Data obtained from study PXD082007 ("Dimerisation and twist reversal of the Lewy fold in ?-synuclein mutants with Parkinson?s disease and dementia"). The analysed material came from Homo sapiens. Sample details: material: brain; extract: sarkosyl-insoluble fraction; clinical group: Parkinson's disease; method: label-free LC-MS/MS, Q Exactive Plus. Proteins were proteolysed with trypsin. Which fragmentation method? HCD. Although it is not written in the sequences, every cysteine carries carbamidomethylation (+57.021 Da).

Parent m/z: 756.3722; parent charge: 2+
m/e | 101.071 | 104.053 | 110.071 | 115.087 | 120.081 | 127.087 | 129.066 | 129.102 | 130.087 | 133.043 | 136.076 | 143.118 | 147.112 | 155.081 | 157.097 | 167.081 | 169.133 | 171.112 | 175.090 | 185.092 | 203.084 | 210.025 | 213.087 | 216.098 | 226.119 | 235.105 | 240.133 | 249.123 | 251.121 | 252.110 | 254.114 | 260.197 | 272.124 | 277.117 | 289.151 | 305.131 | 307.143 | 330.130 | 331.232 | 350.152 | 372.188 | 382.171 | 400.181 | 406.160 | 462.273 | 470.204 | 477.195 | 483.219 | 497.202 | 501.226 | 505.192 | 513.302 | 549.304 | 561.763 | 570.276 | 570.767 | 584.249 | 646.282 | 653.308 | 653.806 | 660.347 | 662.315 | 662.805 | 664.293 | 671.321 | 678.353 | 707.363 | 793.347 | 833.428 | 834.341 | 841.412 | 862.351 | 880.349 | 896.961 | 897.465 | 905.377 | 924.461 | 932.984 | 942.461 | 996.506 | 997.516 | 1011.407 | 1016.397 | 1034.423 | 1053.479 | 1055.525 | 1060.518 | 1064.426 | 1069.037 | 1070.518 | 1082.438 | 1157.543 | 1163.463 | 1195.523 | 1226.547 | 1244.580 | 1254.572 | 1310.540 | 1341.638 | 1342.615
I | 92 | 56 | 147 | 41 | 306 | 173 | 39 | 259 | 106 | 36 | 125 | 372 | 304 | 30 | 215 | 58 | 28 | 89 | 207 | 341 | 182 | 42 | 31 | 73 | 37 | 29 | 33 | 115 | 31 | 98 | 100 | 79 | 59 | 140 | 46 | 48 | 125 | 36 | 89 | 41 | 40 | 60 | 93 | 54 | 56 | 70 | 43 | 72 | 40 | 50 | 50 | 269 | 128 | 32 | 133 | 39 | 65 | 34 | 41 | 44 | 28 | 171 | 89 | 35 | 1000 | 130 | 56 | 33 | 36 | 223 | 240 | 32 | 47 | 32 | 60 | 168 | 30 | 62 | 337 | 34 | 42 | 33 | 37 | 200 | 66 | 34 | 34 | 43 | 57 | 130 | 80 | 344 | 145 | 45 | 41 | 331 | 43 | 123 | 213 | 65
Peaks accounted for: 147.112 y1 | 260.197 y2 | 331.232 y3 | 462.273 y4 | 549.304 y5 | 678.353 y6 | 841.412 y7 | 942.461 y8 | 1070.518 y9 | 1157.543 y10 | 1244.580 y11 | 1341.638 y12 | 671.321 y12 2+ | 171.112 b2 | 129.102 y1-H2O | 130.087 y1-NH3 | 660.347 y6-H2O | 924.461 y8-H2O | 1053.479 y9-NH3 | 570.276 y10-H2O 2+ | 570.767 y10-NH3 2+ | 662.315 y12-H2O 2+ | 662.805 y12-NH3 2+ | 143.118 a2 | 157.097 PS-CO internal | 167.081 PS-H2O internal | 185.092 PS internal | 216.098 SQ internal | 254.114 PSS-H2O internal | 272.124 PSS internal | 400.181 PSSQ internal | 664.293 PSSQTY internal | 101.071 immonium Q | 104.053 immonium M | 136.076 immonium Y
Rank 1: GIPSSQTYESMAIK (near certain)
PTMs: none
Elemental formula: C65H106N16O23S
Theoretical neutral mass: 1510.7337 Da
Precursor mass error: -2.6 ppm
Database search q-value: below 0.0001
Protein match: Protein unc-13 homolog C (UNC13C, Q8NB66)
Taxon: Homo sapiens
Measured neutral mass: 1510.730 Da
Order not shown by the fragments: G1-I2
Likely interfering peptide: AMFEEAYSNYCK (2+), giving 203.084 b2 | 307.143 y2 | 350.152 b3 | 470.204 y3 | 584.249 y4 | 834.341 y6 | 905.377 y7 | 1034.423 y8 | 1163.463 y9 | 1310.540 y10